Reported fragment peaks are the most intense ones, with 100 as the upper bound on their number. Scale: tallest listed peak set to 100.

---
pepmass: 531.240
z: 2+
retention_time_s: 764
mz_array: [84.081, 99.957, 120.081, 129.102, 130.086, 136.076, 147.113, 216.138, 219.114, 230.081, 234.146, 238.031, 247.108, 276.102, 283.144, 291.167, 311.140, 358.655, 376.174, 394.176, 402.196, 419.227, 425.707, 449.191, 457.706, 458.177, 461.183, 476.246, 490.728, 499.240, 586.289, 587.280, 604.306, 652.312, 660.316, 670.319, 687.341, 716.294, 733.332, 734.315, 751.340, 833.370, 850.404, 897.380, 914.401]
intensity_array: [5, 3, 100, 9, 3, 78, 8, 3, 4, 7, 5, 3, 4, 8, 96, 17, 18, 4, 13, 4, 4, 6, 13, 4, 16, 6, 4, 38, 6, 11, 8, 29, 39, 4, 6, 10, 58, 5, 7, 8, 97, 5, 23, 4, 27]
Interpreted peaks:
- imm. K-NH3, 84.081
- imm. F, 120.081
- y1-H2O, 129.102
- y1-NH3, 130.086
- imm. Y, 136.076
- y1, 147.113
- y2, 234.146
- int(M(+15.99)Q), 276.102
- a2, 283.144
- y3, 291.167
- b2, 311.140
- y7 2+, 376.174
- b3-CH4SO, 394.176
- y4-NH3, 402.196
- y4, 419.227
- y8-CH4SO 2+, 425.707
- y8-NH3 2+, 449.191
- y8 2+, 457.706
- b3, 458.177
- int(M(+15.99)QGQ), 461.183
- y5, 476.246
- precursor-CH4SO 2+, 499.240
- y6-H2O, 586.289
- y6-NH3, 587.280
- y6, 604.306
- y7-CH4SO, 687.341
- y7-H2O, 733.332
- y7-NH3, 734.315
- y7, 751.340
- y8-CH4SO, 850.404
- y8-NH3, 897.380
- y8, 914.401
Call: FYM(+15.99)QGQGSK
Estimated probability: 0.99
Modifications: oxidation on M3; Chemical formula: C46H68N12O15S; Theoretical neutral mass: 1060.4648 Da; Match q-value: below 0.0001; Protein match: Rhoptry neck protein RON5 (RON5, S8ERS3); Residues: 1077-1085; Order taken from the database: none

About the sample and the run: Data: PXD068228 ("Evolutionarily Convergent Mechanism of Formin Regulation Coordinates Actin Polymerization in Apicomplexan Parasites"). Sample from Toxoplasma gondii ME49. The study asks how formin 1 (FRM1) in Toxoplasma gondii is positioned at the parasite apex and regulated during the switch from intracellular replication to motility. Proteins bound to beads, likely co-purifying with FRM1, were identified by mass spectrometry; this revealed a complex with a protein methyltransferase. Proteolysis: trypsin. Source instrument: Orbitrap Eclipse.